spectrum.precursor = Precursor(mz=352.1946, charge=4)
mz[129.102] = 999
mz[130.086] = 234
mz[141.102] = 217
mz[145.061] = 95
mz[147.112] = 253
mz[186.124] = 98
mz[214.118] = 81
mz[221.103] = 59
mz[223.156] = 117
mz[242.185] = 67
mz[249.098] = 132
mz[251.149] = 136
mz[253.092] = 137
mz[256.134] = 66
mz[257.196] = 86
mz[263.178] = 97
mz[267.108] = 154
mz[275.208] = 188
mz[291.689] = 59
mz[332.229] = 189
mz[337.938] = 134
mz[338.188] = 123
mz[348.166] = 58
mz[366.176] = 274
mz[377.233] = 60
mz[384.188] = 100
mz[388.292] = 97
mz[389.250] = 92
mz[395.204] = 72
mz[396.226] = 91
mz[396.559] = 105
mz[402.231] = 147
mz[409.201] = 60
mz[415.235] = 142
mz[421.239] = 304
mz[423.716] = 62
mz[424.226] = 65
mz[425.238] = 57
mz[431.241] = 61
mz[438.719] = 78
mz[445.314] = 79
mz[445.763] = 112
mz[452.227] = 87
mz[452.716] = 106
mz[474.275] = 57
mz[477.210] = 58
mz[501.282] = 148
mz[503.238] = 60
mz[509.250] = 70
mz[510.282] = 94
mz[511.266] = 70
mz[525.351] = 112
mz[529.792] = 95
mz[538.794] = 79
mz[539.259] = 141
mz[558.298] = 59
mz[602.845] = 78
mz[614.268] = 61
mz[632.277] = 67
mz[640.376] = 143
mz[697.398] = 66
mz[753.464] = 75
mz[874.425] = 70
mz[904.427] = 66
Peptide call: SGK[+114.0429]EHIDHIKK
Match probability: 99%
Chemical formula: C60H100N20O19 | Theoretical neutral mass: 1404.7474 Da | Bond coverage: 9 of 10 | From protein: Caveolae-associated protein 4 (Cavin4, A2AMM0) | Location: 189-199 | Organism: Mus musculus
Ions assigned:
147.112,y1
275.208,y2
388.292,y3
525.351,y4
263.178,y4²⁺
640.376,y5
753.464,y6
377.233,y6²⁺
445.763,y7²⁺
510.282,y8²⁺
421.239,y9³⁺
145.061,b2
256.134,b6³⁺
129.102,y1-H2O
130.086,y1-NH3
257.196,y2-H2O
501.282,y8-H2O²⁺
366.176,int(HID)
503.238,int(HIDH)

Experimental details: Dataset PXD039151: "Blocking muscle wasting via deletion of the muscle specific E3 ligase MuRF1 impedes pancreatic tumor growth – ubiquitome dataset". The sample was obtained from Mus musculus. Experimental condition: material: tibialis anterior muscle (pooled); extract: diGly (K-ε-GG) ubiquitin remnant peptide enrichment. Proteins were subjected to digestion with trypsin. Instrument and fragmentation method: Orbitrap Fusion Lumos, HCD.